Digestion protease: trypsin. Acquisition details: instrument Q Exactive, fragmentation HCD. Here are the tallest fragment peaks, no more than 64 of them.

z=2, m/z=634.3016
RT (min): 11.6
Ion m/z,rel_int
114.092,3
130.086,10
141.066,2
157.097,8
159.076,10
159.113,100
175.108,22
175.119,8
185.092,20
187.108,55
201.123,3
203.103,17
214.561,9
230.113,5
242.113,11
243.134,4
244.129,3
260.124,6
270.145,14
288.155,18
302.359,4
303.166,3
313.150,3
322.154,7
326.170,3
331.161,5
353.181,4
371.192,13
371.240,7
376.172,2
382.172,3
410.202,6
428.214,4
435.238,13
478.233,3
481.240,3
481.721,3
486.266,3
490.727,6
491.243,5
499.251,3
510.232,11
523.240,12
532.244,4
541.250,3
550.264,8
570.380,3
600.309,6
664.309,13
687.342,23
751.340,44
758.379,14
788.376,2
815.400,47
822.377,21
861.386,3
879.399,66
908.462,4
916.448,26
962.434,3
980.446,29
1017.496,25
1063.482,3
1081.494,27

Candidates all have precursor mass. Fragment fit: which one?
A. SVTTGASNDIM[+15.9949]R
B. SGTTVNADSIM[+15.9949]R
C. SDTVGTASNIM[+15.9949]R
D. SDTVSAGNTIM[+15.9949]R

The answer is A.

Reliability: very high, 99%
Peaks accounted for:
175.119: y1
322.154: y2
435.238: y3
550.264: y4
664.309: y5
751.340: y6
376.172: y6²⁺
822.377: y7
879.399: y8
980.446: y9
490.727: y9²⁺
1081.494: y10
541.250: y10²⁺
187.108: b2
288.155: b3
371.240: y3-CH4SO
486.266: y4-CH4SO
600.309: y5-CH4SO
687.342: y6-CH4SO
758.379: y7-CH4SO
815.400: y8-CH4SO
861.386: y8-H2O
916.448: y9-CH4SO
962.434: y9-H2O
481.721: y9-H2O²⁺
1017.496: y10-CH4SO
1063.482: y10-H2O
532.244: y10-H2O²⁺
270.145: b3-H2O
371.192: b4-H2O
428.214: b5-H2O
499.251: b6-H2O
159.113: a2
141.066: TG-H2O internal
159.076: TG internal
175.108: TT-CO internal
185.092: TT-H2O internal
201.123: VT internal
203.103: TT internal
230.113: TGA internal
242.113: TTG-H2O internal
260.124: TTG internal
331.161: TTGA internal